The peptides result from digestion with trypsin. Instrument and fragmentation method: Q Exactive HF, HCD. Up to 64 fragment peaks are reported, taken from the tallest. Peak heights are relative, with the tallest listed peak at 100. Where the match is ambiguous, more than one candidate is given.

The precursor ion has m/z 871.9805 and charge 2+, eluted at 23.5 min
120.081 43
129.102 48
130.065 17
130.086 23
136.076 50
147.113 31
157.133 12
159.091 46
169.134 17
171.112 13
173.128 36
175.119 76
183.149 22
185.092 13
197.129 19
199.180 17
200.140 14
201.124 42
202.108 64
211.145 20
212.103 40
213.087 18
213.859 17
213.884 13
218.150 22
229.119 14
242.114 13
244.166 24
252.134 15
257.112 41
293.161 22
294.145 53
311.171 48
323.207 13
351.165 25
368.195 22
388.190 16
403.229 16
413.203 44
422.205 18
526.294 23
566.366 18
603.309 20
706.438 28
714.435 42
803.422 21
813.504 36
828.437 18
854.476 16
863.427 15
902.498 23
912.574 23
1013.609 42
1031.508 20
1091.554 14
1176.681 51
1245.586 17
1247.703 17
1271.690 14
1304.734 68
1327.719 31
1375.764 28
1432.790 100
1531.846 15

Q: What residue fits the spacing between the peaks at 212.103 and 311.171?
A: For a gap of 99.068, the match is valine (V), with residue mass 99.068.

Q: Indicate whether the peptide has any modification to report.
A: The answer is no.

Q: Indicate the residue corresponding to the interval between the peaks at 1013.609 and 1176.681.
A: Spacing 163.072 -> tyrosine (Y), residue mass 163.063.

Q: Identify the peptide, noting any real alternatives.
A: NPVGAGAYTVVGQLGALR
Confidence in the match: 0.99

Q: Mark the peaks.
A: immonium Y = 136.076; PV-CO internal = 169.134; LG internal = 171.112; TV-CO internal = 173.128; y1 = 175.119; PV internal = 197.129; TV internal = 201.124; b2 = 212.103; b3-H2O = 293.161; b3-NH3 = 294.145; b3 = 311.171; b4-NH3 = 351.165; b4 = 368.195; b5-NH3 = 422.205; y7 = 714.435; y8 = 813.504; y9 = 912.574; y10 = 1013.609; y11 = 1176.681; y12 = 1247.703; y13 = 1304.734; b14 = 1327.719; y14 = 1375.764; y15 = 1432.790; y16 = 1531.846

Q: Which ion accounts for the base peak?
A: At m/z 1432.790 the ion is y15, which denotes the last 15 residues (GAGAYTVVGQLGALR), charge 1+.

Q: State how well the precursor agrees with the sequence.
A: -0.6 ppm, based on a calculated m/z of 871.9810.

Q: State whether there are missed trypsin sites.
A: No.